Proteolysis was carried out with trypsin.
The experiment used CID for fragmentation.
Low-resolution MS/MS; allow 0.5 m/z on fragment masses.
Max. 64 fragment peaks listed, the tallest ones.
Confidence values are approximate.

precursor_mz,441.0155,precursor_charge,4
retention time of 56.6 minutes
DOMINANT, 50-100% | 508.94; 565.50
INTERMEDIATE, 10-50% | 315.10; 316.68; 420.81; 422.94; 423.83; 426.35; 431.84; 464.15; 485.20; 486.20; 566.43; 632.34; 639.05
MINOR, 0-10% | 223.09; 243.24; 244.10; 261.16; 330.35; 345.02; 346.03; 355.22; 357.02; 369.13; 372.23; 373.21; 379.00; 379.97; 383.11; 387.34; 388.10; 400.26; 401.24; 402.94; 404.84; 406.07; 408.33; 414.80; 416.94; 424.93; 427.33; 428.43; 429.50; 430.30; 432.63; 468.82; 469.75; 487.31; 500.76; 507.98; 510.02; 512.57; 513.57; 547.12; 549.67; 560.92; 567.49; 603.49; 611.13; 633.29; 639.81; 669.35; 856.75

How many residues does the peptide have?
Residue count: 15.

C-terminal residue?
That is lysine (K).

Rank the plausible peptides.
  KLAEVGRVYLFLQPK: secure, 99%

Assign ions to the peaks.
y4++ = 243.24, y5++ = 316.68, y3 = 372.23, y3 13C = 373.21, b11+++ = 426.35, b12+++ = 464.15, y4 = 485.20, y4 13C = 486.20, b9++ = 508.94, b10++ = 565.50, y5 = 632.34, y5 13C = 633.29, b11++ = 639.05